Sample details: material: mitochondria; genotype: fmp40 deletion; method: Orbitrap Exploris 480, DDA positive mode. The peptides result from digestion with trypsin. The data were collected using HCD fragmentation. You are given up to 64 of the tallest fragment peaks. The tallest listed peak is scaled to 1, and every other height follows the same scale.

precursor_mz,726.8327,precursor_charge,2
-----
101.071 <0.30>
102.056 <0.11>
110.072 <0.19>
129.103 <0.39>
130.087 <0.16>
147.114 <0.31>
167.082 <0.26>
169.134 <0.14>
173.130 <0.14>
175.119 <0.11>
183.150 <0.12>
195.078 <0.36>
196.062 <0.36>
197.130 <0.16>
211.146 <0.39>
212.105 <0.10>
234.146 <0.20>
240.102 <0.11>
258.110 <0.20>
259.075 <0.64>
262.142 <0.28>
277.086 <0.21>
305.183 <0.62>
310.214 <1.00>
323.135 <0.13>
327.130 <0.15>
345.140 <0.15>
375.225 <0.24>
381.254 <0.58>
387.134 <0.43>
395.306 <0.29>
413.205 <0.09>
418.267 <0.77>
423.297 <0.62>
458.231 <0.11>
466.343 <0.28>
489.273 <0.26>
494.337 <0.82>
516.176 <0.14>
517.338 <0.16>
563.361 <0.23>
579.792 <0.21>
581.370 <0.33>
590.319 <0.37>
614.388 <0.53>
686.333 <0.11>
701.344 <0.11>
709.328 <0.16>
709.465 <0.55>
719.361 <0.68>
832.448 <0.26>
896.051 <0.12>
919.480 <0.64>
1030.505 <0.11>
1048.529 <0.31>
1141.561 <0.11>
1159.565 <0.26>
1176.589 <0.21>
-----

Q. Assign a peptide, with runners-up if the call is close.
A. EM(ox)QESIETNLDK
Confidence in the match: firm

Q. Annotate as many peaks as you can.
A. y1 147.11 | y2 262.14 | y3 375.23 | y4 489.27 | y5 590.32 | y6 719.36 | y7 832.45 | y8 919.48 | y9 1048.53 | y10 1176.59 | b2 277.09 | y1-18 129.10 | y1-17 130.09 | y6-18 701.34 | y9-18 1030.51 | y10-17 1159.57 | y10-18^2+ 579.79 | b2-18 259.08 | b3-18 387.13 | b4-18 516.18 | a1 102.06 | int(QES) 345.14 | int(QESI) 458.23 | imm(Q) 101.07

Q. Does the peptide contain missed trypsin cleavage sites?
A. There are none.